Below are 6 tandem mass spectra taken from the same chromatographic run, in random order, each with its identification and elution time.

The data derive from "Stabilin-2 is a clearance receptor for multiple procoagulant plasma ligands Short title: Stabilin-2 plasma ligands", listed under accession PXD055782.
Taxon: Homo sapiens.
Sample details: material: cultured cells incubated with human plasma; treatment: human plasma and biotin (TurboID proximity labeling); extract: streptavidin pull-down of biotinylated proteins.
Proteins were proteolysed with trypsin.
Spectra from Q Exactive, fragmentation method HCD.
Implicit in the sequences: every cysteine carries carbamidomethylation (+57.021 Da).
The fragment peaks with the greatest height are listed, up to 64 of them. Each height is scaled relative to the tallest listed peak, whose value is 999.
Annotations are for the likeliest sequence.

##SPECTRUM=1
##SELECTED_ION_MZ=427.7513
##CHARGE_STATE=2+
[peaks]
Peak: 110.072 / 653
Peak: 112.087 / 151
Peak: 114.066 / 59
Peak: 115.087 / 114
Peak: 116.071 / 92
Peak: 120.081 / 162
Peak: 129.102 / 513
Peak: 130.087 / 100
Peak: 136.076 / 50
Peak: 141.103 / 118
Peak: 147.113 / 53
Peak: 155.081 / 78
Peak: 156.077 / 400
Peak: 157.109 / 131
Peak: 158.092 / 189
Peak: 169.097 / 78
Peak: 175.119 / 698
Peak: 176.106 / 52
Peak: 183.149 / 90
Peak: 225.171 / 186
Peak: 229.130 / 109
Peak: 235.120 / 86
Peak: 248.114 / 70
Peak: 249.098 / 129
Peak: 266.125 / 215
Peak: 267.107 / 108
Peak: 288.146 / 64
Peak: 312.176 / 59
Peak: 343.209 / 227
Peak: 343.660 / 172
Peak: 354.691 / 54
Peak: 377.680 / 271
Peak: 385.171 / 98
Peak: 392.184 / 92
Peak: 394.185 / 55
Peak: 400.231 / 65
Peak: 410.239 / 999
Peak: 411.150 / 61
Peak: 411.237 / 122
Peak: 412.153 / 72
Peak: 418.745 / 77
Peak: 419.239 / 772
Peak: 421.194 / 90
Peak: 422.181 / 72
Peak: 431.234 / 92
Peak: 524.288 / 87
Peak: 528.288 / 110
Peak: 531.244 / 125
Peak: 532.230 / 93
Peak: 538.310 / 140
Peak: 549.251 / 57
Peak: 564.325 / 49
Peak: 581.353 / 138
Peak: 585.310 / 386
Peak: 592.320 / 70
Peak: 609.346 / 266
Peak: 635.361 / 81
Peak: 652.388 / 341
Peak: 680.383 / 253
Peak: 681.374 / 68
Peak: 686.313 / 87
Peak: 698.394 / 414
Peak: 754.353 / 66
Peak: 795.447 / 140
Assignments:
- R-NH3 immonium, 112.087
- y1-H2O, 157.109
- y1-NH3, 158.092
- y1, 175.119
- y2-NH3, 229.130
- parent-H2O++, 418.745
- parent-NH3++, 419.239
- y5, 431.234
- y6, 528.288
- b6, 538.310
- a7, 581.353
- y7, 585.310
- b7-NH3, 592.320
- b7, 609.346
- a8, 652.388
- b8, 680.383
- y8, 698.394
Likeliest peptide: RLGPGGAAR
Match confidence: almost certain
Elution time: 21.7 minutes

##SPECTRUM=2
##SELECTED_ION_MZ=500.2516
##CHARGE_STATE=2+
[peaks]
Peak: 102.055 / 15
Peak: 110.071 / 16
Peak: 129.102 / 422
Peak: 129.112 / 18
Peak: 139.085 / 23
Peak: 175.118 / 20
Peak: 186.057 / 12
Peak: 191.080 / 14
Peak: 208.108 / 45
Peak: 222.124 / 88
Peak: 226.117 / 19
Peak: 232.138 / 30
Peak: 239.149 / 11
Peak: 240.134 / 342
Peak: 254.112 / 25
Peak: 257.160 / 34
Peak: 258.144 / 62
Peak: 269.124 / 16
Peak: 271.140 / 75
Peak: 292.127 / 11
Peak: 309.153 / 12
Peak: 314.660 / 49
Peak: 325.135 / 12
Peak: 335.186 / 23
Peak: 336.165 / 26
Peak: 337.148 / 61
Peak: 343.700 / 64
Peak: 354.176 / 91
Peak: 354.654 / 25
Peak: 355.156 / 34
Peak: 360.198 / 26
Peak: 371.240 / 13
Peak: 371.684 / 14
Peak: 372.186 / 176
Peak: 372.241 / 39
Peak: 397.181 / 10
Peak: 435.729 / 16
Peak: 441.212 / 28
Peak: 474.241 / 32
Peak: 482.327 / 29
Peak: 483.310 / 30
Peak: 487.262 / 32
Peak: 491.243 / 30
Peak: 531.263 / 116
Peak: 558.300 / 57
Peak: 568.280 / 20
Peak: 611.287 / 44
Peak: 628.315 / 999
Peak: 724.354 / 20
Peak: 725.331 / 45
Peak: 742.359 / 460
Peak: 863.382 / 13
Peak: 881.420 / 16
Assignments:
- a1, 102.055
- R immonium, 129.112
- y1, 175.118
- b4-H2O++, 226.117
- y2, 232.138
- b2-H2O, 240.134
- b2, 258.144
- internal NPG, 269.124
- y6++, 314.660
- b3-H2O, 354.176
- b3-NH3, 355.156
- y3, 360.198
- y7++, 371.684
- b3, 372.186
- internal PGNQ, 397.181
- y8++, 435.729
- y4, 474.241
- parent-H2O++, 491.243
- y5, 531.263
- y6-NH3, 611.287
- y6, 628.315
- y7-NH3, 725.331
- y7, 742.359
Likeliest peptide: EKNPGNQGR
Match confidence: almost certain
Elution time: 18.2 minutes

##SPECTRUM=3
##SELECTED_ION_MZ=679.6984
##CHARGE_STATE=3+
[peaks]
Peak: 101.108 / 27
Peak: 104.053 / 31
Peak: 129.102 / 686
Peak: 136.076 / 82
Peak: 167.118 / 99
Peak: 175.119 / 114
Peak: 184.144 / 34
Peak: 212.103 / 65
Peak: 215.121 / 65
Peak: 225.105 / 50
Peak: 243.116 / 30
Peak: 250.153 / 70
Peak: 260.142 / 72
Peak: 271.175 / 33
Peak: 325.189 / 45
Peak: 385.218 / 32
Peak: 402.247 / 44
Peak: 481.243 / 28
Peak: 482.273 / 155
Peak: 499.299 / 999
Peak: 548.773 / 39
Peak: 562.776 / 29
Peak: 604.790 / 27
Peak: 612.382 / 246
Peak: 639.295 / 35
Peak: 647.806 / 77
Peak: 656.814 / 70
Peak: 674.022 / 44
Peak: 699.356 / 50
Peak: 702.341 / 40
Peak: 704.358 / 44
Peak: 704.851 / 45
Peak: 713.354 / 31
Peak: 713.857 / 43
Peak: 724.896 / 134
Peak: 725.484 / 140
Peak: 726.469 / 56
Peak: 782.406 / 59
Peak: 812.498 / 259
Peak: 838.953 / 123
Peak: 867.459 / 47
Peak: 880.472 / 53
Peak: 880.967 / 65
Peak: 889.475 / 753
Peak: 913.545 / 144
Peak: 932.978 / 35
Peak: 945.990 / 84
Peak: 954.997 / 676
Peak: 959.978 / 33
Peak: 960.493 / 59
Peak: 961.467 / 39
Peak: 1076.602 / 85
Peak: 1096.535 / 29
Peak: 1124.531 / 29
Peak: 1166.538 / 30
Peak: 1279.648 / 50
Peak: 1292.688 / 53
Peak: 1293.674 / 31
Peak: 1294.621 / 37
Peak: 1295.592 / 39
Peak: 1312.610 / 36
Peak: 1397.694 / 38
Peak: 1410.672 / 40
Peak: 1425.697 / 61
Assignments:
- a1, 101.108
- M immonium, 104.053
- Y immonium, 136.076
- y1, 175.119
- internal PN, 212.103
- b2-NH3, 243.116
- y4++, 250.153
- b2, 260.142
- y2-NH3, 271.175
- internal IPN, 325.189
- y3-NH3, 385.218
- y3, 402.247
- b8++, 481.243
- y4-NH3, 482.273
- y4, 499.299
- b9++, 562.776
- b10-NH3++, 604.790
- y5, 612.382
- b11-H2O++, 647.806
- b11++, 656.814
- parent-NH3+++, 674.022
- b12-H2O++, 704.358
- b12-NH3++, 704.851
- b12++, 713.354
- b12++ M+1, 713.857
- y12++, 724.896
- y13++, 782.406
- y7, 812.498
- y14++, 838.953
- y15-H2O++, 880.472
- y15-NH3++, 880.967
- y15++, 889.475
- y8, 913.545
- y16-H2O++, 945.990
- y16++, 954.997
- b8, 961.467
- y9, 1076.602
- b9, 1124.531
- y11, 1292.688
- b11-H2O, 1294.621
- b11-NH3, 1295.592
- b11, 1312.610
- b12, 1425.697
Likeliest peptide: KMTLDRSEYTSLIPNLR
Match confidence: almost certain
Elution time: 43.0 minutes

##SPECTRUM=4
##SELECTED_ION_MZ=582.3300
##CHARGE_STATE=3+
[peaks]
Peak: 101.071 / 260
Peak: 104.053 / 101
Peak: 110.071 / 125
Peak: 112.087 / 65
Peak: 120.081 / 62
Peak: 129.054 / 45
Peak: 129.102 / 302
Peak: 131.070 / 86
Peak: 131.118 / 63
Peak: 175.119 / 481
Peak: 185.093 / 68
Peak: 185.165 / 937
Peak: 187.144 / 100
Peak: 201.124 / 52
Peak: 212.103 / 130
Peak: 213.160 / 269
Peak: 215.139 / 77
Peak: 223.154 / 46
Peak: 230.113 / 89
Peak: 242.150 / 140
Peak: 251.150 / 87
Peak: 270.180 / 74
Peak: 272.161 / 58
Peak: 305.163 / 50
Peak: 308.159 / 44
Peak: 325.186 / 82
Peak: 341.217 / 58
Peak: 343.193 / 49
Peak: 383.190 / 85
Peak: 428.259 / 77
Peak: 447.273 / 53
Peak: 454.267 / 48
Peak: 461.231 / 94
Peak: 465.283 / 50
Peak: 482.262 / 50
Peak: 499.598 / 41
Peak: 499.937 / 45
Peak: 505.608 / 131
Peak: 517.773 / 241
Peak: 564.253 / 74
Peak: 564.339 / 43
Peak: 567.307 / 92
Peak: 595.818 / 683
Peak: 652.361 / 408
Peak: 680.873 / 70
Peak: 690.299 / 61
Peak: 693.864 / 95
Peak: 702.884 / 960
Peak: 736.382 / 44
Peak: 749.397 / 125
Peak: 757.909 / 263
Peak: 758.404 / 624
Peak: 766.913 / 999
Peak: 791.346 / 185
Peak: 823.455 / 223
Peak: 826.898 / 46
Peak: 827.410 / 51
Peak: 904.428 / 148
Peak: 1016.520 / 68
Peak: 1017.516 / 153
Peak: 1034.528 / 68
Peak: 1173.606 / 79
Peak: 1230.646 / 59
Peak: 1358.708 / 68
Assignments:
- Q immonium, 101.071
- R-NH3 immonium, 112.087
- y1, 175.119
- a2, 185.165
- internal TL-CO, 187.144
- internal QT-H2O, 212.103
- b2, 213.160
- internal TL, 215.139
- internal QT, 230.113
- internal LQ, 242.150
- internal LGV, 270.180
- internal TLG, 272.161
- b3, 341.217
- y7++, 461.231
- y8++, 517.773
- y9++, 567.307
- y10++, 595.818
- y11++, 652.361
- y5-NH3, 690.299
- y12++, 702.884
- y13-H2O++, 757.909
- y13-NH3++, 758.404
- y13++, 766.913
- y6-NH3, 791.346
- y14++, 823.455
- y7-NH3, 904.428
- y8-H2O, 1016.520
- y8-NH3, 1017.516
- y10-NH3, 1173.606
Likeliest peptide: VLQTLGVLLTTCRDR
Match confidence: almost certain
Elution time: 44.8 minutes

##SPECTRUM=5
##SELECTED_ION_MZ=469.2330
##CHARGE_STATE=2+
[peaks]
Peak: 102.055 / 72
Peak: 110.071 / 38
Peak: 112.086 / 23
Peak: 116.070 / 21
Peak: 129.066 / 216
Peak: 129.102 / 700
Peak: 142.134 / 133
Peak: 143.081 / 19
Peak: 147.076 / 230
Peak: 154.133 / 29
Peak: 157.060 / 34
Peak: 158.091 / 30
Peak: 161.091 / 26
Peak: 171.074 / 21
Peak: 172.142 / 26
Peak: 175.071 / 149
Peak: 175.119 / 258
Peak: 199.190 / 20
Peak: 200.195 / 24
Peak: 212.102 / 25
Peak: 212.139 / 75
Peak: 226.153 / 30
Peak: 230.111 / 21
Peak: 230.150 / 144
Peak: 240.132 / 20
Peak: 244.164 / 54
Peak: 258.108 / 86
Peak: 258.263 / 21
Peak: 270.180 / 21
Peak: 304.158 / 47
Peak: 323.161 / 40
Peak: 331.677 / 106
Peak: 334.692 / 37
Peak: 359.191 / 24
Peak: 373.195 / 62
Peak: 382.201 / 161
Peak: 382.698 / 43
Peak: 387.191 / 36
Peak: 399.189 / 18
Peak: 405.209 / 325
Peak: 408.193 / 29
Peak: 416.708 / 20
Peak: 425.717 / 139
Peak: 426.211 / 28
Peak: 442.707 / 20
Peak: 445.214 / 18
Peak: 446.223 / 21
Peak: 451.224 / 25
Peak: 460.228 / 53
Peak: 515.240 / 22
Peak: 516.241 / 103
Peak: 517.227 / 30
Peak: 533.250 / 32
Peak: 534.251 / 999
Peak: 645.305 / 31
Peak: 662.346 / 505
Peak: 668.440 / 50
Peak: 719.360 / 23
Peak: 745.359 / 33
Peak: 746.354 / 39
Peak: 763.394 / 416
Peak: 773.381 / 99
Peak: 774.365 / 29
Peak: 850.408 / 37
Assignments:
- E immonium, 102.055
- R-NH3 immonium, 112.086
- a2, 147.076
- b2-H2O, 157.060
- y1-NH3, 158.091
- b2, 175.071
- y1, 175.119
- internal TK-H2O, 212.139
- internal TK, 230.150
- b3-H2O, 258.108
- y2, 304.158
- y5-NH3++, 323.161
- y5++, 331.677
- internal TKE, 359.191
- y6-H2O++, 373.195
- y6++, 382.201
- b4-NH3, 387.191
- y3, 405.209
- y7-H2O++, 416.708
- y7++, 425.717
- internal STKE, 446.223
- parent-H2O++, 460.228
- b5-H2O, 515.240
- y4-H2O, 516.241
- y4-NH3, 517.227
- b5, 533.250
- y4, 534.251
- y5, 662.346
- y6, 763.394
Likeliest peptide: SSTKETER
Match confidence: almost certain
Elution time: 18.1 minutes

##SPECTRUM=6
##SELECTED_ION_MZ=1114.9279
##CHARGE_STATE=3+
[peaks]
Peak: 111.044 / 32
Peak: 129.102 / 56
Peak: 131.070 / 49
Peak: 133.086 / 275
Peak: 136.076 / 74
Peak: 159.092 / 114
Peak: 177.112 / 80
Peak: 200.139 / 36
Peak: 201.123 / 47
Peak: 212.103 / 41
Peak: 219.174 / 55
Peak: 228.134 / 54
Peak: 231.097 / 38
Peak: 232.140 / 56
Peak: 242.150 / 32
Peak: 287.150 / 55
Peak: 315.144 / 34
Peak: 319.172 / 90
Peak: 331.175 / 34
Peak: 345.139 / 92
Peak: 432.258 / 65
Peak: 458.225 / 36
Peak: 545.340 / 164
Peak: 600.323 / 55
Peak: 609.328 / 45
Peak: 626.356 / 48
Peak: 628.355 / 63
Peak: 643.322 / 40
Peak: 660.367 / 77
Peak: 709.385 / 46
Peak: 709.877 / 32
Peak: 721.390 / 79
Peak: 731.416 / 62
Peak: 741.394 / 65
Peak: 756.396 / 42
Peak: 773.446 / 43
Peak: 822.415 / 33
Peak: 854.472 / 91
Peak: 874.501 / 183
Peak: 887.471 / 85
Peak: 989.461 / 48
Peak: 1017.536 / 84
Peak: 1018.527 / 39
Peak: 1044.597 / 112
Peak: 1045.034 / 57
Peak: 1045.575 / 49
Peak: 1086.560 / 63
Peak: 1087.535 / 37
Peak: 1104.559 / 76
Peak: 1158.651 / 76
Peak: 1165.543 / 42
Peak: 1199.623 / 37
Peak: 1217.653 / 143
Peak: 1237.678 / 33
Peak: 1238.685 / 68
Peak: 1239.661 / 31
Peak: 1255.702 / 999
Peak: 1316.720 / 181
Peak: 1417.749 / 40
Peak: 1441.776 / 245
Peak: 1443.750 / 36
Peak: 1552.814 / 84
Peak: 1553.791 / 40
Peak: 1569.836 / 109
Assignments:
- Y immonium, 136.076
- W immonium, 159.092
- internal LN-CO, 200.139
- internal SL, 201.123
- internal PN, 212.103
- internal LN, 228.134
- internal TE, 231.097
- y2, 232.140
- internal IQ, 242.150
- internal QW-CO, 287.150
- internal QW, 315.144
- y3, 319.172
- internal TEN, 345.139
- y4, 432.258
- internal TENI, 458.225
- y5, 545.340
- b12-H2O++, 600.323
- b12++, 609.328
- b7, 626.356
- y12++, 628.355
- y6, 660.367
- b14++, 709.385
- y13++, 721.390
- b8, 741.394
- y7, 773.446
- b16-NH3++, 822.415
- b9, 854.472
- y8, 874.501
- b17++, 887.471
- b10, 1017.536
- y10, 1044.597
- b11-H2O, 1086.560
- b11-NH3, 1087.535
- b11, 1104.559
- y11, 1158.651
- b12-H2O, 1199.623
- b12, 1217.653
- y12-H2O, 1237.678
- y12-NH3, 1238.685
- y12, 1255.702
- b13, 1316.720
- b14, 1417.749
- y13, 1441.776
- y14-NH3, 1552.814
- y14, 1569.836
Likeliest peptide: KGGLNGVDIYSLVTENIQWPNGITLDLLSGR
Match confidence: almost certain
Elution time: 57.8 minutes